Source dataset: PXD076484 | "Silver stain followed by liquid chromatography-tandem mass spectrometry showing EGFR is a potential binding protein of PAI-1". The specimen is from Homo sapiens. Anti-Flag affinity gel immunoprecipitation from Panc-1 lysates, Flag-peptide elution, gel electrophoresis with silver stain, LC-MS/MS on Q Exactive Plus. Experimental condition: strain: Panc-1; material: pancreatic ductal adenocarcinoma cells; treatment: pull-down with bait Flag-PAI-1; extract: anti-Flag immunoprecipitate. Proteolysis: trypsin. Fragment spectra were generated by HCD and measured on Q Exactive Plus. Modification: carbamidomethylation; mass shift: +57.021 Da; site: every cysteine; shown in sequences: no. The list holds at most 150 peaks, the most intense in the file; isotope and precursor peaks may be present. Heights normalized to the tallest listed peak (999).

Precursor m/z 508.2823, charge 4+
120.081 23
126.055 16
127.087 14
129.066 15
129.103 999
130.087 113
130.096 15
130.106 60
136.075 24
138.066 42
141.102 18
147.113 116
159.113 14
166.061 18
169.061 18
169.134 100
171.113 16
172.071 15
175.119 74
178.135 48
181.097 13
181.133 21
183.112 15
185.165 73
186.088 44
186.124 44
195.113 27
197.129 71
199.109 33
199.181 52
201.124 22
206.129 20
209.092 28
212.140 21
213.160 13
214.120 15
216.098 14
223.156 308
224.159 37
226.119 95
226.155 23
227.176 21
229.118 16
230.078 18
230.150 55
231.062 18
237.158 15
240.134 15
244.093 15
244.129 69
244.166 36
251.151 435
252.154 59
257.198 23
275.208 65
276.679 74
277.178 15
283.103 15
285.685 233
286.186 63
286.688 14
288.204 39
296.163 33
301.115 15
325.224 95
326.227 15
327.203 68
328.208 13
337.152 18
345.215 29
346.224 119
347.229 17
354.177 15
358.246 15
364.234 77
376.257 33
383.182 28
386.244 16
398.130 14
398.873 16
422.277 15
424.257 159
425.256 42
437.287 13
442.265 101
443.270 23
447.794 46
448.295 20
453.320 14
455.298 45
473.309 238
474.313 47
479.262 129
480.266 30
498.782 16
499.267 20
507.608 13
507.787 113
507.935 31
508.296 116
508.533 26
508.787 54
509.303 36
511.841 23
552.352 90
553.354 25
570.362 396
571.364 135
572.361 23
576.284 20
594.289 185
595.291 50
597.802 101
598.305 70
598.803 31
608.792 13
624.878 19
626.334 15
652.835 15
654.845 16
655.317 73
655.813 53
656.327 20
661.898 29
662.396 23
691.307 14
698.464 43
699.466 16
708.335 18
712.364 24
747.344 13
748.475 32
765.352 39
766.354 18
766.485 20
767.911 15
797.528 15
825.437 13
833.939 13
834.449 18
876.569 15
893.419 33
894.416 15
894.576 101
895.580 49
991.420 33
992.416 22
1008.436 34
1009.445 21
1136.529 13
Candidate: HLLDDNGQDKPVKPPTKK 99%
Mods: none; Formula: C89H148N26O28; Share of listed intensity explained: 76%; Protein: Calpastatin (CAST, P20810); Species: Homo sapiens; Order taken from the database: H1-L2
Matched peaks: 129.103 -> y1-H2O, 251.151 -> b2, 570.362 -> y5, 223.156 -> a2, 473.309 -> y4, 285.685 -> y5++, 594.289 -> b5, 424.257 -> internal KPPT, 571.364 -> y5 isotope, 479.262 -> b4, 346.224 -> b3-H2O, 147.113 -> y1, 130.087 -> y1-NH3, 894.576 -> y8, 169.134 -> internal PV-CO, 325.224 -> internal KPV, 552.352 -> y5-H2O, 364.234 -> b3, 276.679 -> y5-H2O++, 197.129 -> internal PV, 244.129 -> internal DK, 327.203 -> internal PTK, 275.208 -> y2, 286.186 -> y5++ isotope, 130.106 -> y1-H2O isotope, 252.154 -> b2 isotope, 230.150 -> internal TK, 199.181 -> internal LL-CO, 595.291 -> b5 isotope, 895.580 -> y8 isotope, 474.313 -> y4 isotope, 447.794 -> y8++, 455.298 -> y4-H2O, 186.088 -> internal GQ, 698.464 -> y6, 425.256 -> internal KPPT isotope, 765.352 -> b7, 224.159 -> a2 isotope, 1008.436 -> b9, 296.163 -> internal PPT, 199.109 -> internal PT, 376.257 -> y3, 991.420 -> b9-NH3, 893.419 -> b8, 480.266 -> b4 isotope, 661.898 -> y12++, 383.182 -> b7++, 195.113 -> internal PP, 553.354 -> y5-H2O isotope, 257.198 -> y2-H2O, 511.841 -> y9++, 226.155 -> internal KP, 662.396 -> y12++ isotope, 992.416 -> b9-NH3 isotope, 201.124 -> internal LD-CO, 212.140 -> internal TK-H2O, 227.176 -> internal LL, 1009.445 -> b9 isotope, 448.295 -> y8++ isotope, 576.284 -> b5-H2O, 624.878 -> y11-NH3++, 231.062 -> internal DD, 708.335 -> b6, 230.078 -> internal DN, 766.354 -> b7 isotope, 347.229 -> b3-H2O isotope, 171.113 -> internal PT-CO, 229.118 -> internal LD, 699.466 -> y6 isotope, 301.115 -> internal GQD, 237.158 -> y4++, 244.093 -> internal QD, 172.071 -> internal NG, 358.246 -> y3-H2O, 797.528 -> y7, 876.569 -> y8-H2O, 326.227 -> internal KPV isotope, 240.134 -> b4++, 422.277 -> internal PVKP, 894.416 -> b8 isotope, 767.911 -> y14-NH3++, 453.320 -> internal KPVK, 691.307 -> b6-NH3, 216.098 -> internal QD-CO, 286.688 -> y5++ 2nd isotope, 833.939 -> y15++, 747.344 -> b7-H2O, 181.097 -> internal PT-H2O, 825.437 -> y15-NH3++, 1136.529 -> b10, 328.208 -> internal PTK isotope, 608.792 -> b11-NH3++